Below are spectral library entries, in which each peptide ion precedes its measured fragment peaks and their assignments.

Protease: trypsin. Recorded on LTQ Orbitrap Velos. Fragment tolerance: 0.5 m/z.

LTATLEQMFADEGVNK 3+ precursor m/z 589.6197
```text
pic 205.08 intensité 80
pic 259.10 intensité 100
pic 261.14 intensité 39 = y_2
pic 304.13 intensité 195
pic 375.22 intensité 43
pic 417.31 intensité 40 = y_4
pic 419.70 intensité 37
pic 427.39 intensité 47
pic 436.93 intensité 703
pic 437.88 intensité 95
pic 440.26 intensité 52
pic 442.09 intensité 58
pic 444.49 intensité 37
pic 451.33 intensité 71
pic 456.34 intensité 72
pic 465.35 intensité 74
pic 486.48 intensité 121
pic 489.28 intensité 31
pic 514.17 intensité 41
pic 518.38 intensité 108 = b_9 2+
pic 521.79 intensité 31
pic 522.60 intensité 50
pic 528.23 intensité 107 = y_5-H2O
pic 531.37 intensité 32
pic 536.22 intensité 33
pic 539.20 intensité 39
pic 540.42 intensité 31
pic 541.42 intensité 65
pic 544.43 intensité 54
pic 545.34 intensité 52
pic 546.34 intensité 43
pic 550.13 intensité 112
pic 550.97 intensité 53
pic 553.60 intensité 102 = b_10 2+
pic 554.36 intensité 63
pic 558.37 intensité 31
pic 559.59 intensité 47
pic 560.46 intensité 49
pic 561.43 intensité 41
pic 564.10 intensité 49
pic 564.96 intensité 44
pic 566.10 intensité 133
pic 567.04 intensité 130
pic 568.09 intensité 83
pic 569.59 intensité 42
pic 570.44 intensité 116
pic 571.39 intensité 141
pic 572.30 intensité 49
pic 573.20 intensité 48
pic 574.16 intensité 57
pic 575.30 intensité 78
pic 576.26 intensité 40
pic 577.34 intensité 89
pic 578.11 intensité 60
pic 579.16 intensité 75
pic 579.99 intensité 67
pic 580.92 intensité 35
pic 614.05 intensité 103
pic 628.99 intensité 301
pic 633.69 intensité 44
pic 634.47 intensité 31
pic 646.36 intensité 38
pic 661.34 intensité 125 = y_6
pic 670.56 intensité 114
pic 671.42 intensité 45
pic 674.44 intensité 32
pic 675.60 intensité 36
pic 685.49 intensité 42
pic 687.54 intensité 31
pic 690.40 intensité 52
pic 695.52 intensité 39
pic 696.46 intensité 59
pic 704.49 intensité 38
pic 714.05 intensité 541
pic 715.04 intensité 104
pic 717.68 intensité 37
pic 723.73 intensité 35
pic 727.12 intensité 173
pic 732.35 intensité 158 = y_7
pic 733.40 intensité 46 = y_7 M+1
pic 746.58 intensité 53
pic 753.93 intensité 101 = b_14 2+
pic 757.42 intensité 61 = b_7
pic 765.13 intensité 42
pic 768.05 intensité 30
pic 770.11 intensité 62
pic 775.41 intensité 68
pic 776.63 intensité 63
pic 782.61 intensité 73
pic 789.53 intensité 32
pic 791.65 intensité 305
pic 792.54 intensité 79
pic 798.27 intensité 37
pic 816.32 intensité 67
pic 842.32 intensité 37
pic 872.46 intensité 1000
pic 873.44 intensité 459
pic 874.43 intensité 138
pic 879.38 intensité 54 = y_8
pic 888.39 intensité 85 = b_8
```
Est. probability: 90%